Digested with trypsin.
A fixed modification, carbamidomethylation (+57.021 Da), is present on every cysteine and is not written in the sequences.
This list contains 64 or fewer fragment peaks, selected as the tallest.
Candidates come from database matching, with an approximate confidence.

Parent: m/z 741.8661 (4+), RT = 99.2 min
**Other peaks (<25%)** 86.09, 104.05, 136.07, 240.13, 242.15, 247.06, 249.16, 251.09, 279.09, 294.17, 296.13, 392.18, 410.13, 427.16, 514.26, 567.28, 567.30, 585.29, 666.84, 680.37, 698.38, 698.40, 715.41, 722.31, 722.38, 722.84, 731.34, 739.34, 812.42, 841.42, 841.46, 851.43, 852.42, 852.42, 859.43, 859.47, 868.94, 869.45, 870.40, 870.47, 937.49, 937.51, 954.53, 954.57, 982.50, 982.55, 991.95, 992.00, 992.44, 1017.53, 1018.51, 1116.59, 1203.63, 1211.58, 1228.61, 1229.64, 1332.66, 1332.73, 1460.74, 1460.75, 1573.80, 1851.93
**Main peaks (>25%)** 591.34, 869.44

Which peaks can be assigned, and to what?
86.09,Imm-L/I
104.05,Imm-M
242.15,int(LQ)
392.18,int(DYL)
514.26,b4
567.28,b5-H2O
585.29,b5
591.34,y5
666.84,y12^2
680.37,b6-H2O
698.38,b6
722.38,y6
812.42,b7
841.42,y7-H2O
851.43,b8-H2O
852.42,b8-NH3
859.47,y7
868.94,y15^2
869.45,b8
991.95,y17^2
1017.53,y9
1116.59,y10
1203.63,y11
1211.58,b11-NH3
1228.61,b11
1332.66,y12
1460.74,y13
1573.80,y14
1851.93,y16

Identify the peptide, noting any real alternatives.
ELRDALNGIMDYLQESVGTHMPSIFK, very high

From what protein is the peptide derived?
Methyl-accepting chemotaxis protein TlpA (tlpA, A0AAE7PHF0, Helicobacter pylori), residues 423 to 448; the same sequence is also encoded elsewhere (other genes: 32).